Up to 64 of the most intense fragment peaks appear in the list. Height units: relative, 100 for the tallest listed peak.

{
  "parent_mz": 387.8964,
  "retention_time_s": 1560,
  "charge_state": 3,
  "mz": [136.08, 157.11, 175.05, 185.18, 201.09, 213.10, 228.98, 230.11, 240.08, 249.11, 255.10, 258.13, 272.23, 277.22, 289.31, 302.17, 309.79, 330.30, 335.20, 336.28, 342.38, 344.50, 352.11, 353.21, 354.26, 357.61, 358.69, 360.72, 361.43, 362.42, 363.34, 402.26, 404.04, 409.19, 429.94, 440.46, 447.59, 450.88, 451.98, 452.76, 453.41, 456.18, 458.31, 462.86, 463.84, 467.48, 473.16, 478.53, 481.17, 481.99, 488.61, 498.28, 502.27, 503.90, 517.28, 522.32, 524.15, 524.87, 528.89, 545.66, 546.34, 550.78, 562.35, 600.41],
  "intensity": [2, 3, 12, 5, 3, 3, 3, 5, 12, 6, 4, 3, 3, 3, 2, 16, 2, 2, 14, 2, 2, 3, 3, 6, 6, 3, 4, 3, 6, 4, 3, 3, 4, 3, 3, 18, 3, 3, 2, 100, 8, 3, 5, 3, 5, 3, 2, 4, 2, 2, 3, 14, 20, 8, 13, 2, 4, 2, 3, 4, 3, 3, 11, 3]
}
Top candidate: no peptide assigned

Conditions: Organisms in this study: Mus musculus and Rattus norvegicus. The sample was digested using trypsin. Fragment m/z values are accurate only to about 0.5.